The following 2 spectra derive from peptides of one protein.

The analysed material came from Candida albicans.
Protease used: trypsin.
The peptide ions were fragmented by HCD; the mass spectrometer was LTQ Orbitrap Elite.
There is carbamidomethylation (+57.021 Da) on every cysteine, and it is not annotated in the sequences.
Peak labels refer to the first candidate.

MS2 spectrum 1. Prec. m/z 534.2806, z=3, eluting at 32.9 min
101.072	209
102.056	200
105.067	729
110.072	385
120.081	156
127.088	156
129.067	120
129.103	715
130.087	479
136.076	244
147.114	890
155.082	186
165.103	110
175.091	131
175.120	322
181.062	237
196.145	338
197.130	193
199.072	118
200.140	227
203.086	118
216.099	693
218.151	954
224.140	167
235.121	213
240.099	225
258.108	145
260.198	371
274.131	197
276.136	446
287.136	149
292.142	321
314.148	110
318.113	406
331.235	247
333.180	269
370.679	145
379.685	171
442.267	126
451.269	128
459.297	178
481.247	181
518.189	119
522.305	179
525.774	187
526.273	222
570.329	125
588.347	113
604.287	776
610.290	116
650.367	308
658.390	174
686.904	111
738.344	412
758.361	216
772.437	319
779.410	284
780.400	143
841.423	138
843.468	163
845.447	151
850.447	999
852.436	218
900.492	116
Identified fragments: 147.11 y1 +K, 218.15 y2 +A, 331.24 y3 +L, 459.30 y4 +Q, 658.39 y6 +AQ, 772.44 y7 +N, 843.47 y8 +A, 900.49 y9 +G, 155.08 b2 +GP, 292.14 b3 +H, 604.29 b6 +PTN, 758.36 b8 +PG, 379.69 b8^2, 129.10 y1-18, 130.09 y1-17, 200.14 y2-18, 442.27 y4-17, 570.33 y5-17, 274.13 b3-18, 370.68 b8-18^2, 127.09 a2, 314.15 int(NAQ), 101.07 imm Q, 110.07 imm H
ID: GPHPTNPGANAQQLAK
Est. probability: 0.99

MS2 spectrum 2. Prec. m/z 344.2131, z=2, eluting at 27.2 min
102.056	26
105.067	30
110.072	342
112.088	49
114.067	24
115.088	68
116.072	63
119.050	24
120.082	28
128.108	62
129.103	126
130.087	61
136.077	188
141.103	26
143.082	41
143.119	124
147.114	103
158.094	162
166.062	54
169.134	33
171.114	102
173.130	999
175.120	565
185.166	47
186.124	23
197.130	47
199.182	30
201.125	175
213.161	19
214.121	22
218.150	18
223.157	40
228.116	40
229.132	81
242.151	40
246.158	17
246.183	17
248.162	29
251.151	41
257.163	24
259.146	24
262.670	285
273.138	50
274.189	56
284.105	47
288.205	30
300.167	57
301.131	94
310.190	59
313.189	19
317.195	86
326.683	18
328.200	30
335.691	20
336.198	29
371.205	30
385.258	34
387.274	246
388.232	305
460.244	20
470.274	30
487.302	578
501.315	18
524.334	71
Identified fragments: 175.12 y1 +R, 246.16 y2 +A, 317.20 y3 +A, 388.23 y4 +A, 487.30 y5 +V, 201.13 b2 +SI, 158.09 y1-17, 229.13 y2-17, 300.17 y3-17, 371.21 y4-17, 470.27 y5-17, 173.13 a2, 115.09 int(AA-28), 143.08 int(AA), 143.12 int(VA-28), 171.11 int(VA), 185.17 int(IV-28), 213.16 int(IV), 214.12 int(AAA), 242.15 int(VAA), 313.19 int(VAAA), 112.09 imm R-17
ID: SIVAAAR
Est. probability: 0.98

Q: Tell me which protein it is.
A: 3-hydroxy-3-methylglutaryl-coenzyme A reductase 1 (HMG1, A0A1D8PD39).

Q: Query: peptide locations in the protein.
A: SIVAAAR (862-868), GPHPTNPGANAQQLAK (981-996).

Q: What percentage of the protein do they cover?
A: Coverage 2% (23/1073 residues).